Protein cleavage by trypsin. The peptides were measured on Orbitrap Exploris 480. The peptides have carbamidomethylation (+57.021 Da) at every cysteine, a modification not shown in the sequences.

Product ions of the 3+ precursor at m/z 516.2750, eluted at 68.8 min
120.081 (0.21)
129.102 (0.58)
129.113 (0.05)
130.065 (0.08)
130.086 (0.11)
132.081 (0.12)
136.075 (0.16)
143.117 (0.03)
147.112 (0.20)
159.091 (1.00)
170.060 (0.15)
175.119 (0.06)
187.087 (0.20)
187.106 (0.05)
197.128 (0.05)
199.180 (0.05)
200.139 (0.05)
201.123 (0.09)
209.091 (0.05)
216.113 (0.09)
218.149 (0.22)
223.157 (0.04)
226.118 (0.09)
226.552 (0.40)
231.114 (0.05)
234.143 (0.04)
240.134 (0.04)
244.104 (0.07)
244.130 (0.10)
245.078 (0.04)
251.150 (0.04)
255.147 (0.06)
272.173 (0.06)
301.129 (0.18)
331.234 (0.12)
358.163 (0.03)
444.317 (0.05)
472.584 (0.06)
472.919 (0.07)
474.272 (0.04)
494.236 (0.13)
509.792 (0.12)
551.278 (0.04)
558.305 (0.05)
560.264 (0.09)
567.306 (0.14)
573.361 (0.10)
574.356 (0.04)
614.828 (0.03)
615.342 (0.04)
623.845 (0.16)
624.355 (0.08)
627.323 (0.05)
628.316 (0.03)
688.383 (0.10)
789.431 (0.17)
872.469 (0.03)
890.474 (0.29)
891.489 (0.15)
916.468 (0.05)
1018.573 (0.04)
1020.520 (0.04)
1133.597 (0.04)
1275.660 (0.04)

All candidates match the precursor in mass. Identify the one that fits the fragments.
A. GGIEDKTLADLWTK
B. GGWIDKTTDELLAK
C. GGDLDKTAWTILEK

B, which is GGWIDKTTDELLAK. Number of matched b and y ions: 2 for A, 14 for B and 1 for C.

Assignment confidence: 0.99
Fragment matches: 129.10: y1-H2O, 130.09: y1-NH3, 147.11: y1, 159.09: W immonium, 200.14: y2-H2O, 201.12: y2-NH3, 218.15: y2, 244.13: int(DK), 245.08: int(DE), 301.13: b3, 331.23: y3, 444.32: y4, 509.79: y9²⁺, 558.31: y10-H2O²⁺, 567.31: y10²⁺, 573.36: y5, 615.34: y11-NH3²⁺, 623.85: y11²⁺, 688.38: y6, 789.43: y7, 872.47: y8-H2O, 890.47: y8, 1018.57: y9, 1133.60: y10